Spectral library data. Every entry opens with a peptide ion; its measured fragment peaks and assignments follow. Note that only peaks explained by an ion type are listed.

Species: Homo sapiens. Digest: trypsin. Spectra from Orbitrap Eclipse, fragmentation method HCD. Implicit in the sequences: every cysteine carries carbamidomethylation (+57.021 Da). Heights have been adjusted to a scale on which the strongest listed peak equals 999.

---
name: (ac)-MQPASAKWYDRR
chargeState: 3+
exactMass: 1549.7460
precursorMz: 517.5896
mz_array: [136.075, 146.063, 166.113, 174.058, 175.118, 256.130, 302.117, 313.210, 314.194, 331.220, 398.198, 417.219, 455.262, 462.245, 497.763, 532.769, 541.280, 567.792, 576.799, 616.320, 616.816, 625.325, 680.350, 680.842, 689.354, 778.366]
intensity_array: [10, 129, 35, 132, 71, 14, 40, 21, 15, 101, 19, 111, 10, 16, 31, 13, 69, 18, 124, 57, 100, 999, 34, 186, 115, 25]
ion: ["imm Y", "a1", "y2^2+", "b1", "y1", "internal-PAS", "b2", "y2-18", "y2-17", "y2", "y5^2+", "y10^3+", "internal-PASAK", "y6^2+", "y7^2+", "y8-17^2+", "y8^2+", "y9-18^2+", "y9^2+", "y10-18^2+", "y10-17^2+", "y10^2+", "y11-18^2+", "y11-17^2+", "y11^2+", "y5-17"]
How sure: almost certain